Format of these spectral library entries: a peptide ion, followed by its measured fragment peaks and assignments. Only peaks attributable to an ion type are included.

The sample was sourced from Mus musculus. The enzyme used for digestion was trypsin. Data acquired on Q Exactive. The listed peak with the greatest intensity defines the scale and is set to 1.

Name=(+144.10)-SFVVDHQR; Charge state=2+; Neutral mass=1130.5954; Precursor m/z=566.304
#mz, abundance, assignment
110.071, 0.222, imm. H
145.108, 0.373, intact tag
158.092, 0.078, y(1)-NH3
175.119, 0.571, y(1)
204.146, 0.103, a(1)
232.141, 0.223, b(1)
286.152, 0.121, y(2)-NH3
303.178, 0.105, y(2)
351.215, 0.058, a(2)
379.210, 0.205, b(2)
381.152, 0.049, int(DHQ)
423.209, 0.135, y(3)-NH3
440.236, 1.000, y(3)
450.284, 0.121, a(3)
478.279, 0.222, b(3)
538.237, 0.058, y(4)-NH3
555.264, 0.107, y(4)
557.798, 0.041, parent-NH3^2+
577.347, 0.061, b(4)
654.332, 0.175, y(5)
692.375, 0.193, b(5)
753.401, 0.138, y(6)
900.469, 0.170, y(7)
Confidence: confident, 99%

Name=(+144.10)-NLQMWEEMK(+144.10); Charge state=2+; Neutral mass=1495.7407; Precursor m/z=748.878
#mz, abundance, assignment
145.108, 0.429, intact tag
159.092, 0.155, imm. W
231.157, 0.139, a(1)
242.150, 0.094, int(LQ)
259.152, 0.794, b(1)
290.132, 0.056, int(MW-CO)
291.215, 1.000, y(1)
316.129, 0.108, int(WE)
318.126, 0.082, int(MW)
344.241, 0.159, a(2)
372.236, 0.398, b(2)
422.255, 0.886, y(2)
445.172, 0.078, int(WEE)
472.300, 0.238, a(3)
483.268, 0.061, b(3)-NH3
500.295, 0.926, b(3)
533.287, 0.259, y(3)-H2O
551.298, 0.484, y(3)
603.341, 0.095, a(4)
631.336, 0.348, b(4)
662.331, 0.151, y(4)-H2O
680.341, 0.483, y(4)
789.419, 0.065, a(5)
817.413, 0.066, b(5)
866.419, 0.515, y(5)
946.459, 0.099, b(6)
997.461, 0.349, y(6)
1075.504, 0.081, b(7)
1107.500, 0.062, y(7)-H2O
1108.493, 0.172, y(7)-NH3
1125.517, 0.135, y(7)
1238.601, 0.143, y(8)
Confidence: confident, 99%

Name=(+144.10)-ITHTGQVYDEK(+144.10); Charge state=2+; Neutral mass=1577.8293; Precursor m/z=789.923
#mz, abundance, assignment
110.071, 0.198, imm. H
145.108, 0.483, intact tag
186.087, 0.070, int(GQ)
211.119, 0.117, int(TH-CO)
221.103, 0.049, int(TH-H2O)
230.198, 0.131, a(1)
239.114, 0.355, int(TH)
258.193, 0.215, b(1)
285.155, 0.036, int(GQV)
287.135, 0.108, int(TGQ)
291.214, 0.658, y(1)
322.151, 0.045, int(THT-H2O)
340.161, 0.059, int(THT)
341.230, 0.094, b(2)-H2O
359.241, 0.156, b(2)
386.203, 0.036, int(TGQV)
402.246, 0.405, y(2)-H2O
420.257, 1.000, y(2)
424.194, 0.072, int(HTGQ)
468.305, 0.219, a(3)
478.289, 0.038, b(3)-H2O
496.301, 0.132, b(3)
535.284, 0.288, y(3)
579.337, 0.079, b(4)-H2O
597.349, 0.054, b(4)
601.799, 0.057, y(9)-H2O^2+
636.359, 0.037, b(5)-H2O
654.369, 0.065, b(5)
698.348, 0.458, y(4)
754.433, 0.047, a(6)
764.418, 0.042, b(6)-H2O
780.920, 0.037, parent-H2O^2+
781.419, 0.040, parent-H2O^2+ 13C
782.428, 0.201, b(6)
797.417, 0.202, y(5)
881.499, 0.066, b(7)
908.451, 0.072, y(6)-NH3
925.477, 0.043, y(6)
982.496, 0.337, y(7)
1065.532, 0.053, y(8)-H2O
1083.544, 0.321, y(8)
1159.587, 0.061, b(9)
1220.603, 0.097, y(9)
1321.649, 0.092, y(10)
Confidence: confident, 99%